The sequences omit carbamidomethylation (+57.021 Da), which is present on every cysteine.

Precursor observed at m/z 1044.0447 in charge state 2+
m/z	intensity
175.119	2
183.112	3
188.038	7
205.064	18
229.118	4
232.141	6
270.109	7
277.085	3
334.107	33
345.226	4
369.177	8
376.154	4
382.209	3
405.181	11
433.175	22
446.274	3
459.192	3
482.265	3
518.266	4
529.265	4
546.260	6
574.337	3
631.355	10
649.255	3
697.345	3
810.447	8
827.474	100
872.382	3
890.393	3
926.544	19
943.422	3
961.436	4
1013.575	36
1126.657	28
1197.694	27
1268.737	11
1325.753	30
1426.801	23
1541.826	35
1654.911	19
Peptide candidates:
* GM[Oxidation]EVIDTGAALSVPVGGATLGR [99%]
Mods: oxidation on M2 | Calculated monoisotopic mass: 2086.0729 Da | Error: +1.0 ppm | Intensity explained: 95% | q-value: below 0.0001 | Neutral mass: 2086.075 Da
Interpreted peaks: 175.119 y_1, 232.141 y_2, 345.226 y_3, 446.274 y_4, 631.355 y_7, 827.474 y_9, 926.544 y_10, 1013.575 y_11, 1126.657 y_12, 1197.694 y_13, 1268.737 y_14, 1325.753 y_15, 1426.801 y_16, 1541.826 y_17, 1654.911 y_18, 205.064 b_2, 334.107 b_3, 433.175 b_4, 546.260 b_5, 890.393 b_9, 961.436 b_10, 810.447 y_9-NH3, 270.109 b_3-CH4SO, 369.177 b_4-CH4SO, 872.382 b_9-H2O, 943.422 b_10-H2O, 405.181 a_4, 518.266 a_5, 229.118 internal-EV, 277.085 internal-M[Oxidation]E, 376.154 internal-M[Oxidation]EV, 382.209 internal-PVGGA

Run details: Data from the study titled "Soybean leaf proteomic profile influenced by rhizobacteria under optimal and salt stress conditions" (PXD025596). The sample derives from Glycine max. Experimental condition: material: leaf; setting: growth chamber, vermiculite; time: 28 days after planting. The digestion used trypsin. Instrument: Q Exactive HF.